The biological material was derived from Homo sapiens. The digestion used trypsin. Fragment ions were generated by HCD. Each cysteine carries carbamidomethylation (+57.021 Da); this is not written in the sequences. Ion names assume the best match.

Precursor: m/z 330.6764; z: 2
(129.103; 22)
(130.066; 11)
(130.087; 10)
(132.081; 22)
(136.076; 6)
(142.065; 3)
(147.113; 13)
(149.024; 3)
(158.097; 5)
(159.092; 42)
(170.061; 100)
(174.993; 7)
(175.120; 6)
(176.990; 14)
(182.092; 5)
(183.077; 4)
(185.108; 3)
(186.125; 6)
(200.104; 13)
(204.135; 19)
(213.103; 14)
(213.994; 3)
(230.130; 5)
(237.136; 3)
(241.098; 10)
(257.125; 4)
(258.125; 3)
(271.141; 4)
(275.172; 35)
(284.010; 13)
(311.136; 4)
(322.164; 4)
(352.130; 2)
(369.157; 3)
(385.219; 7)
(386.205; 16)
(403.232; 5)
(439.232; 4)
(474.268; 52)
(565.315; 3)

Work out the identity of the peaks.
* 129.103 = y1-H2O
* 130.087 = y1-NH3
* 147.113 = y1
* 159.092 = immonium W
* 186.125 = y2-H2O
* 200.104 = int. AQ
* 204.135 = y2
* 230.130 = a2
* 257.125 = int. QAG
* 258.125 = b2
* 271.141 = int. AQA
* 275.172 = y3
* 322.164 = parent-NH3²⁺
* 369.157 = b3-NH3
* 385.219 = y4-H2O
* 386.205 = y4-NH3
* 403.232 = y4
* 474.268 = y5

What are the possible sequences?
WAQAGK, probability 99%